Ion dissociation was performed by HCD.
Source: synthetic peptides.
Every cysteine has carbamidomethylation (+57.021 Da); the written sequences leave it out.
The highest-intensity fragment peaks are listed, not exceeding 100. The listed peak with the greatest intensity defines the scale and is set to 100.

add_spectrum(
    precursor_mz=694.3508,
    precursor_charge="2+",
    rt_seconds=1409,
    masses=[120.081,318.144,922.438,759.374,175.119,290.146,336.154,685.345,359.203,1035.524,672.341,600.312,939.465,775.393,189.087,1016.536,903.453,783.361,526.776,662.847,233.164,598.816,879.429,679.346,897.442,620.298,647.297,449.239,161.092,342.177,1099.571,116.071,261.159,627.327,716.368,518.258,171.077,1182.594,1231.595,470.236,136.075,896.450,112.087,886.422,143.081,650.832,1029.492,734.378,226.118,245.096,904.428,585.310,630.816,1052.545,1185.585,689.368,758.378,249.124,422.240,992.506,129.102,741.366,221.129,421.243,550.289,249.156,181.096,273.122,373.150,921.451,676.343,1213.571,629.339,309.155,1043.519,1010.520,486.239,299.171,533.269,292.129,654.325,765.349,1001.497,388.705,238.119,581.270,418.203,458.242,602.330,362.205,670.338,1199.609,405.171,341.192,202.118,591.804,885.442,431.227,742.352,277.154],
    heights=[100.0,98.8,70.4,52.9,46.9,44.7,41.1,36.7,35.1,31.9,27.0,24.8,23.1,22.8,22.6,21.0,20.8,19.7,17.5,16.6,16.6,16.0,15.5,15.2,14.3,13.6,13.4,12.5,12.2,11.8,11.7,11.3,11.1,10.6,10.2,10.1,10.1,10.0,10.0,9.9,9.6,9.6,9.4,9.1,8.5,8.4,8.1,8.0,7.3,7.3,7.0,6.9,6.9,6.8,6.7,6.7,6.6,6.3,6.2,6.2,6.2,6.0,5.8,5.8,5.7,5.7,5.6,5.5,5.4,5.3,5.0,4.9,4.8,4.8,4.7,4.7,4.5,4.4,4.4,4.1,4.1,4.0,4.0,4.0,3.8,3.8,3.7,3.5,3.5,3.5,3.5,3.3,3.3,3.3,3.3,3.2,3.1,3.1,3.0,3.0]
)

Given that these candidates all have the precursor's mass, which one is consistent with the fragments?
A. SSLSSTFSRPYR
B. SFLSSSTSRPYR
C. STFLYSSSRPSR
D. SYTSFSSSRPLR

(C)
Ion types: b and y; matched: 3 for A, 3 for B, 17 for C and 3 for D.

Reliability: high
Peaks accounted for: y1 +R 175.12, y3 +PS 359.20, y5 +SR 602.33, y6 +S 689.37, y7^2 +S 388.71, y8 +Y 939.47, y8^2 470.24, y9 +L 1052.55, y9^2 526.78, y10 +F 1199.61, y10^2 600.31, y11^2 +T 650.83, b2 +ST 189.09, b3 +F 336.15, b4 +L 449.24, b9 1029.49, b11 +PS 1213.57, y3-H2O 341.19, y3-NH3 342.18, y5-NH3 585.31, y6-NH3 672.34, y7-NH3 759.37, y8-H2O 921.45, y8-NH3 922.44, y9-NH3 1035.52, y9-NH3^2 518.26, y10-NH3 1182.59, y10-NH3^2 591.80, b2-H2O 171.08, b3-H2O 318.14, b4-H2O 431.23, a2 161.09, a4 421.24, a9 1001.50, a11 1185.59, parent-H2O^2 685.35, internal TF-CO 221.13, internal FL-CO 233.16, internal TF 249.12, internal FL 261.16, internal LY 277.15, internal TFL 362.21, internal SSSR 418.20, imm R-NH3 112.09, imm F 120.08, imm Y 136.08